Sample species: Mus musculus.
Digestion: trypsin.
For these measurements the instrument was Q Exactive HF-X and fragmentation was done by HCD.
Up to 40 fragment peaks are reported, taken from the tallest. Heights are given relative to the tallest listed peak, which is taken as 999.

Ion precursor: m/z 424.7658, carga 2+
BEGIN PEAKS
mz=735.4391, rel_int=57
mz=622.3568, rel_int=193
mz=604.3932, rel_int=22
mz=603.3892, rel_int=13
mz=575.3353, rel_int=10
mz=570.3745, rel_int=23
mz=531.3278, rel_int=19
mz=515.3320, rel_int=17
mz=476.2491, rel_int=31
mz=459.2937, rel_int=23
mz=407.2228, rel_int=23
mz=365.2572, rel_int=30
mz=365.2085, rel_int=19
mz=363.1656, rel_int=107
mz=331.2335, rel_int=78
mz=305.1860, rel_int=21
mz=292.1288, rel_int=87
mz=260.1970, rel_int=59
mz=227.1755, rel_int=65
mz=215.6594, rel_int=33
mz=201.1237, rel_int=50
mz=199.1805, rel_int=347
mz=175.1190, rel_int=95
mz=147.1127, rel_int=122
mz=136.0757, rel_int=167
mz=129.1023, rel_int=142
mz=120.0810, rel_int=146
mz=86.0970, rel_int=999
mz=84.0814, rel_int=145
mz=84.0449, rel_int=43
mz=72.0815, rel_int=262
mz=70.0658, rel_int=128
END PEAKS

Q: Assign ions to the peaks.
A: y1 at 147.1127 | y2 at 260.1970 | y3 at 331.2335 | y4 at 459.2937 | y5 at 622.3568 | y6 at 735.4391 | b2 at 227.1755 | y1-H2O at 129.1023 | a2 at 199.1805 | internal YQ at 292.1288 | internal YQA at 363.1656 | internal LYQA at 476.2491 | immonium Q-NH3 at 84.0449 | immonium K-NH3 at 84.0814 | immonium L/I at 86.0970 | immonium Y at 136.0757

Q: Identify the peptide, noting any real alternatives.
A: LLYQALK
Probability correct: 99%